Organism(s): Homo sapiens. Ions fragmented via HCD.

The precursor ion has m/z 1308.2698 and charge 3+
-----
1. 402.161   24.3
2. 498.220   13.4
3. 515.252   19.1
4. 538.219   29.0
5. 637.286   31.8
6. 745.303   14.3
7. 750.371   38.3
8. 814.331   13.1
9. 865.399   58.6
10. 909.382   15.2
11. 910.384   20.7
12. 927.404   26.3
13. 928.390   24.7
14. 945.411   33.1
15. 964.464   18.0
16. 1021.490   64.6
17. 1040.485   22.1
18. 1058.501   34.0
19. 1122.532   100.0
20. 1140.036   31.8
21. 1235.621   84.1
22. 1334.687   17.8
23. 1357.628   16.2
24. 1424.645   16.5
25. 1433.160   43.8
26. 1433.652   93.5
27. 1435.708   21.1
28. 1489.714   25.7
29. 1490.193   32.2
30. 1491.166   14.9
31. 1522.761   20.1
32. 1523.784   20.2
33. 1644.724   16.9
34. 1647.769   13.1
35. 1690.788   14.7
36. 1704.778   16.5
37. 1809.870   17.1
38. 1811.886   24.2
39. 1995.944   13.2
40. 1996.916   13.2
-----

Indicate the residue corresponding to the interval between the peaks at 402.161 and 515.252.
Gap 113.091: leucine or isoleucine (L/I), residue mass 113.084.

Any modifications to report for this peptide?
Modifications to report: none.

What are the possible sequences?
TEGNIDDSLIGGNASAEGPEGEGTESTVITGVDIVMNHH - 99%

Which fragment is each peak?
402.161 b4, 498.220 b5-NH3, 515.252 b5, 538.219 y4, 637.286 y5, 745.303 b7, 750.371 y6, 814.331 b8-H2O, 865.399 y7, 927.404 b9-H2O, 928.390 b9-NH3, 945.411 b9, 964.464 y8, 1021.490 y9, 1040.485 b10-H2O, 1058.501 b10, 1122.532 y10, 1140.036 y22++, 1235.621 y11, 1334.687 y12, 1357.628 b14, 1424.645 y29-NH3++, 1433.160 y29++, 1433.652 y29++ 13C, 1489.714 y30++, 1522.761 y14, 1644.724 b17, 1704.778 y34++, 1809.870 y17, 1995.944 y19

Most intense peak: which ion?
The m/z 1122.532 peak is y10, meaning the last 10 residues (TGVDIVMNHH), charge 1+.

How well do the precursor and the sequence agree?
Calc. m/z 1308.2676, error +1.7 ppm.

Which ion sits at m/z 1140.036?
The ion observed at m/z 1140.036 is y22++. It represents the last 22 residues (GPEGEGTESTVITGVDIVMNHH), charge 2+.

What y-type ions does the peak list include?
y4, y5, y6, y7, y8, y9, y10, y11, y12, y14, y17, y19, y22, y29, y30 and y34.